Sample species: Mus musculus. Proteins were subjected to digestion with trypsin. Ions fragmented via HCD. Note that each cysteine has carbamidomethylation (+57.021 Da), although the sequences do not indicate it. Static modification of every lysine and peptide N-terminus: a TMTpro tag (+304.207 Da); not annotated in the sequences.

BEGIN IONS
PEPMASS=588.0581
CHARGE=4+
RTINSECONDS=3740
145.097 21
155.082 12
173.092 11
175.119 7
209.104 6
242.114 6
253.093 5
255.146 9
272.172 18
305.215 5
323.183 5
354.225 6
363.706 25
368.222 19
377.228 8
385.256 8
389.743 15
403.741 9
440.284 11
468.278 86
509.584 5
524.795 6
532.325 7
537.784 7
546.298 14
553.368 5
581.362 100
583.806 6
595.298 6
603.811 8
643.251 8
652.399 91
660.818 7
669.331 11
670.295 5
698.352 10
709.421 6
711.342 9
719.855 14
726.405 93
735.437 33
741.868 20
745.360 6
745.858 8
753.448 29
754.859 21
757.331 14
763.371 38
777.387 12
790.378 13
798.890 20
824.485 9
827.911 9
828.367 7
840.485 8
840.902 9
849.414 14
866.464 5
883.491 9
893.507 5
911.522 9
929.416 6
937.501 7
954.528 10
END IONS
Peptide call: YLATASTMDHAR[+0.9840]HGFLPR, 0.90
Chemical formula: C98[13C]7H162N28[15N]2O29S
Monoisotopic mass: 2348.2020 Da
Bond coverage: 16 of 17
Measured neutral mass: 2348.203 Da
Order not shown by the fragments: H13-G14
Peak identities: 145.10 = int. AT-CO | 155.08 = int. AT-H2O | 173.09 = int. AT | 175.12 = y1 | 209.10 = int. HA | 253.09 = int. DH | 255.15 = y2-NH3 | 272.17 = y2 | 305.22 = intact tag | 363.71 = y6²⁺ | 385.26 = y3 | 440.28 = a1 | 468.28 = b1 | 532.33 = y4 | 537.78 = y9-NH3²⁺ | 546.30 = y9²⁺ | 553.37 = a2 | 581.36 = b2 | 583.81 = p-NH3⁴⁺ | 595.30 = y10-NH3²⁺ | 603.81 = y10²⁺ | 652.40 = b3 | 660.82 = y11-NH3²⁺ | 669.33 = y11²⁺ | 698.35 = b10²⁺ | 711.34 = y12-NH3²⁺ | 719.86 = y12²⁺ | 726.41 = y6 | 735.44 = b4-H2O | 753.45 = b4 | 754.86 = y13-NH3²⁺ | 763.37 = y13²⁺ | 790.38 = y14-NH3²⁺ | 798.89 = y14²⁺ | 824.49 = b5 | 840.90 = y15-NH3²⁺ | 849.41 = y15²⁺ | 866.46 = y7-NH3 | 883.49 = y7 | 893.51 = b6-H2O | 911.52 = b6 | 937.50 = y8-NH3 | 954.53 = y8